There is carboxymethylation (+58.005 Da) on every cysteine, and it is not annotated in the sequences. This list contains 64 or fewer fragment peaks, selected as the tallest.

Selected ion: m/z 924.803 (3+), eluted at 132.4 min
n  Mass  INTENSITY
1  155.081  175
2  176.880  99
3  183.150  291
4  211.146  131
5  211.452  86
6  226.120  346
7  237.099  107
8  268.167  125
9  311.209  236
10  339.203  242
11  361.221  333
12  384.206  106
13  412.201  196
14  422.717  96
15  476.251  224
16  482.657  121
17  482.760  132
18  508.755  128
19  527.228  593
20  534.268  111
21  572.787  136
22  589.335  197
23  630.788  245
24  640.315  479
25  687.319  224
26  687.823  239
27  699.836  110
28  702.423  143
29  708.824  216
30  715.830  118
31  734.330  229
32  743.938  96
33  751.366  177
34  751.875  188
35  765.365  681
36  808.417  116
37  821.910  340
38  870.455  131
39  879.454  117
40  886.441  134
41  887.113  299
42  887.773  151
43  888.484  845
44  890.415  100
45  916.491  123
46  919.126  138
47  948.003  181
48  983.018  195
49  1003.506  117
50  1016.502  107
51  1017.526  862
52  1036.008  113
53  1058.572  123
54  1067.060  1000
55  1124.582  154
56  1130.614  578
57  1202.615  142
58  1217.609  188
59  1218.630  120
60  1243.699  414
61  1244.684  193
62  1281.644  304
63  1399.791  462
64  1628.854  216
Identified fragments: internal-PG = 155.081, a2 = 183.150, b2 = 211.146, internal-PGA = 226.120, b3 = 268.167, a4 = 311.209, b4 = 339.203, y3 = 361.221, internal-PGAW = 412.201, y4 = 476.251, b10^2+ = 508.755, internal-PGAWD = 527.228, b11^2+ = 572.787, y5 = 589.335, b6 = 640.315, b14^2+ = 687.319, b14^2+ 13C = 687.823, y6 = 702.423, b15^2+ = 715.830, b16^2+ = 765.365, b17^2+ = 821.910, y17-NH3^2+ = 870.455, b9 = 879.454, y26^3+ = 887.113, y8 = 888.484, precursor-NH3^3+ = 919.126, y19^2+ = 983.018, b10 = 1016.502, y9 = 1017.526, b21^2+ = 1036.008, y21^2+ = 1067.060, y22^2+ = 1124.582, y10 = 1130.614, y23^2+ = 1217.609, y11 = 1243.699, y25^2+ = 1281.644, y13 = 1399.791, y16 = 1628.854
Potential peptides:
1. LPGAWDPAAHQGGN(deam)GVLLEGELIDVSR (95%)
Molecular formula: C122H190N34O40
Explained intensity: 76%
Backbone bonds with an ion: 20 of 26
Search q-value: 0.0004
Organism: Homo sapiens
Order not fixed by the main ion series: P7-A8, G12-N14, G20-E21, V25-R27

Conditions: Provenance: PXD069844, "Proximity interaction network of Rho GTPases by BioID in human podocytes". Sample species: Homo sapiens. BioID proximity labelling in immortalized human podocytes with BirA-tagged RhoA, Rac1 and Cdc42 baits. Baits cover wild-type, nucleotide-free and constitutively active forms to map interactors of each nucleotide state. Sample details: material: immortalized podocytes, streptavidin pulldown; treatment: BioID bait Rac1; genotype: wild type. The proteins had been digested by trypsin. The mass spectrometer was Orbitrap Fusion.